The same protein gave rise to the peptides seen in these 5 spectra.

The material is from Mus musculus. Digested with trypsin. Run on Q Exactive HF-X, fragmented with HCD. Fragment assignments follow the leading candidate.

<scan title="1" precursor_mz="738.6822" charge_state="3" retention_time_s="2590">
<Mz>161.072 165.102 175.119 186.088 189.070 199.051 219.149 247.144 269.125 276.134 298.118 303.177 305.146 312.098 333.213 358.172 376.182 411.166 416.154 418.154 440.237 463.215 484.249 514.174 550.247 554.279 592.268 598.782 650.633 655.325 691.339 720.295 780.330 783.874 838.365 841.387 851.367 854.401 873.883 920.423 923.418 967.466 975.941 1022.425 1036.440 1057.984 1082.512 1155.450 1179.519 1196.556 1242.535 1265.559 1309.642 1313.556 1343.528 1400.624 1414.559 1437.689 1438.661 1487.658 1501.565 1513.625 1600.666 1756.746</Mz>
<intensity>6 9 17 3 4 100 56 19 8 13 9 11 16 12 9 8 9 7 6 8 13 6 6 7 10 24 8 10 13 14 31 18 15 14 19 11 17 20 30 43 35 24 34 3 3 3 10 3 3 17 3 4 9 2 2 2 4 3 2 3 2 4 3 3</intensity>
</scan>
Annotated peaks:
- 175.119: y1
- 303.177: y2
- 440.237: y3
- 554.279: y4
- 691.339: y5
- 854.401: y6
- 484.249: y7(2+)
- 1082.512: y8
- 1196.556: y9
- 598.782: y9(2+)
- 1309.642: y10
- 655.325: y10(2+)
- 1437.689: y11
- 783.874: y12(2+)
- 841.387: y13(2+)
- 920.423: y15(2+)
- 1057.984: y17(2+)
- 247.144: b2
- 1179.519: y9-NH3
- 975.941: y16-NH3(2+)
- 358.172: b3-NH3
- 219.149: a2
- 186.088: internal-QG
- 276.134: internal-FQ
Rank 1: VFQGTDEQLNDLYHNHQR
Confidence: 99%

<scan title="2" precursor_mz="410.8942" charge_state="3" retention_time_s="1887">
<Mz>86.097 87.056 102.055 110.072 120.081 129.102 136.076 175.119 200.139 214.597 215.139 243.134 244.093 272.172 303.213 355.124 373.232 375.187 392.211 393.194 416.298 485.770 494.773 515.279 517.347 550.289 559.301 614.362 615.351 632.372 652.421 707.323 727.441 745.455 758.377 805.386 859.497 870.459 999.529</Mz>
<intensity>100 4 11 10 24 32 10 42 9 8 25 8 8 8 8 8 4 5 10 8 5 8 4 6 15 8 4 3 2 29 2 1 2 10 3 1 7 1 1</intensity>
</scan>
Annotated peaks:
- 175.119: y1
- 303.213: y2
- 416.298: y3
- 517.347: y4
- 632.372: y5
- 745.455: y6
- 373.232: y6(2+)
- 859.497: y7
- 494.773: y8(2+)
- 559.301: y9(2+)
- 243.134: b2
- 200.139: y3-NH3(2+)
- 614.362: y5-H2O
- 615.351: y5-NH3
- 727.441: y6-H2O
- 485.770: y8-H2O(2+)
- 550.289: y9-H2O(2+)
- 215.139: a2
- 244.093: internal-EN
- 86.097: immonium L/I
- 87.056: immonium N
- 102.055: immonium E
Rank 1: LEENIDTIKR
Confidence: 99%

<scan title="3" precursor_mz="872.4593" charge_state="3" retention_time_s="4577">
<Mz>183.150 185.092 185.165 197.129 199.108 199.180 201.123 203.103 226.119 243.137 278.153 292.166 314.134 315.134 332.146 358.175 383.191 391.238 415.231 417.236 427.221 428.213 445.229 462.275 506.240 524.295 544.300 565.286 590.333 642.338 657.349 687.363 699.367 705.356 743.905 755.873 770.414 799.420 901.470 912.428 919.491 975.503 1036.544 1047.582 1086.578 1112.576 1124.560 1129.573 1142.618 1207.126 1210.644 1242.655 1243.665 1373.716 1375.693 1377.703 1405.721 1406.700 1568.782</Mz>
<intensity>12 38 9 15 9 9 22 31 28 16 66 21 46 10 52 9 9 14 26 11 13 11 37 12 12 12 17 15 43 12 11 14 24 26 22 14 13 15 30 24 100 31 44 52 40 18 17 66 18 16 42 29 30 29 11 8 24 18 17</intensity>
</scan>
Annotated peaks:
- 278.153: y2
- 391.238: y3
- 462.275: y4
- 590.333: y5
- 705.356: y6
- 919.491: y8
- 1047.582: y9
- 524.295: y9(2+)
- 1210.644: y10
- 1373.716: y11
- 687.363: y11(2+)
- 743.905: y12(2+)
- 1036.544: y17(2+)
- 1142.618: y19(2+)
- 1207.126: y20(2+)
- 203.103: b2
- 332.146: b3
- 445.229: b4
- 544.300: b5
- 901.470: b8
- 1129.573: b10
- 565.286: b10(2+)
- 1242.655: b11
- 1405.721: b12
- 1568.782: b13
- 185.092: b2-H2O
- 314.134: b3-H2O
- 427.221: b4-H2O
- 417.236: a4
- 292.166: internal-YK
- 358.175: internal-NKD
- 428.213: internal-LDQA
- 1243.665: b11 13C
Rank 1: TTELVNKDLDIYYKTLDQAIMK
Confidence: 99%

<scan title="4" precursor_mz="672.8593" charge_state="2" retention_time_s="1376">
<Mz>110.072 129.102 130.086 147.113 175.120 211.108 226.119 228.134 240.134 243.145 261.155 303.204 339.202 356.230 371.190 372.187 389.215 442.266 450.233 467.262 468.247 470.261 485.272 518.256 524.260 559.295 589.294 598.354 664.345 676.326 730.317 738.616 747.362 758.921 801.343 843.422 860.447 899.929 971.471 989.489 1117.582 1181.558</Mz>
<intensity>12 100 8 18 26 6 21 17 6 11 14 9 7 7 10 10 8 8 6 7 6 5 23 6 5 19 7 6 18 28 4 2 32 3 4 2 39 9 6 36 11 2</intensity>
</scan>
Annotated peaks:
- 147.113: y1
- 261.155: y2
- 389.215: y3
- 518.256: y4
- 589.294: y5
- 676.326: y6
- 747.362: y7
- 860.447: y8
- 989.489: y9
- 1117.582: y10
- 559.295: y10(2+)
- 228.134: b2
- 356.230: b3
- 485.272: b4
- 598.354: b5
- 129.102: y1-H2O
- 130.086: y1-NH3
- 243.145: y2-H2O
- 372.187: y3-NH3
- 843.422: y8-NH3
- 971.471: y9-H2O
- 211.108: b2-NH3
- 339.202: b3-NH3
- 467.262: b4-H2O
- 468.247: b4-NH3
- 664.345: p-NH3(2+)
- 442.266: internal-KELA
Rank 1: LNKELASAEQNK
Confidence: 99%

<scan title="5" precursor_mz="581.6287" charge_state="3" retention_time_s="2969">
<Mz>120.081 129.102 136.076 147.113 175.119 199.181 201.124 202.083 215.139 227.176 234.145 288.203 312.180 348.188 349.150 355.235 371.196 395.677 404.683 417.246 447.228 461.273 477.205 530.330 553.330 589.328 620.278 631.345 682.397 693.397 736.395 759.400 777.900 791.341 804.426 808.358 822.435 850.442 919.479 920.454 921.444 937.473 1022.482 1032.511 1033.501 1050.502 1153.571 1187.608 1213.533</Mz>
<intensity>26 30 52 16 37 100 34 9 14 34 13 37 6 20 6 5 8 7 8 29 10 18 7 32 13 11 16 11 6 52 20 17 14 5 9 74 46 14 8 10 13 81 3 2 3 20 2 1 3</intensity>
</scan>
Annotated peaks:
- 175.119: y1
- 288.203: y2
- 417.246: y3
- 530.330: y4
- 693.397: y5
- 822.435: y6
- 777.900: y12(2+)
- 808.358: b7
- 404.683: b7(2+)
- 921.444: b8
- 804.426: y6-H2O
- 395.677: b7-H2O(2+)
- 136.076: immonium Y
Rank 1: STYRGQDIEYIEIR
Confidence: 99%

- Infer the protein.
  DNA repair protein RAD50 (Rad50, P70388).

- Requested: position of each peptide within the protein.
  VFQGTDEQLNDLYHNHQR (296-313), LNKELASAEQNK (597-608), LEENIDTIKR (1060-1069), TTELVNKDLDIYYKTLDQAIMK (1113-1134), STYRGQDIEYIEIR (1153-1166).

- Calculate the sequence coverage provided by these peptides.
  That is 76 of 1312 residues, so 6%.